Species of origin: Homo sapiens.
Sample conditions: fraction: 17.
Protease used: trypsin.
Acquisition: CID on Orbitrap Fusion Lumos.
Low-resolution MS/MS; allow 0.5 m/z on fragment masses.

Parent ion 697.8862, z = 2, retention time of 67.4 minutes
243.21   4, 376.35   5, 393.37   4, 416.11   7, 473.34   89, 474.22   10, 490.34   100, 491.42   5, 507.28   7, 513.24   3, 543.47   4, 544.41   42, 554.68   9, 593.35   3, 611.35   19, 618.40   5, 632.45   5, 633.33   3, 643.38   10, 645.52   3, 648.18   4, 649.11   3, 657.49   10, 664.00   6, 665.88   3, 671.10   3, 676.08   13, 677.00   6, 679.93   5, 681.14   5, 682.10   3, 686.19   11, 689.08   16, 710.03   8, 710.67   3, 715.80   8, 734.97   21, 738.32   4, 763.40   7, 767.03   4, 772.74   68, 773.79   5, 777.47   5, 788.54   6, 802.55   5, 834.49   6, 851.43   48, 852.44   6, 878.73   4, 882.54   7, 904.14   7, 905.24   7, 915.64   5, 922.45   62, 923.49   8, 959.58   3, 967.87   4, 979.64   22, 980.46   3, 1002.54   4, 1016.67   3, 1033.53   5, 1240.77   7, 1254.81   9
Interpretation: [Acetyl]-MNQPPQIAPK[TMT6plex], probability 99%
Modifications: acetylation on the N-terminus and a TMT 6/10/11-plex tag on K10; Formula: C59[13C]4H104N15[15N]O17S; Precursor mass error: -0.9 ppm; Matched intensity: 62%; Backbone bonds with an ion: 9 of 9; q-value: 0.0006; From protein: Eukaryotic translation initiation factor 4 gamma 1 (EIF4G1, Q04637); Protein positions: 165-174; Neutral mass: 1393.758 Da; Order not fixed by the main ion series: none
Peak assignments:
376.35 y1
473.34 y2
544.41 y3
657.49 y4
393.37 y5(2+)
882.54 y6
979.64 y7
490.34 y7(2+)
554.68 y8(2+)
611.35 y9(2+)
416.11 b3
513.24 b4
738.32 b6
851.43 b7
922.45 b8
593.35 b5-17
834.49 b7-17
1002.54 b9-17
689.08 prec-18(2+)
474.22 y2 isotope
852.44 b7 isotope
923.49 b8 isotope
980.46 y7 isotope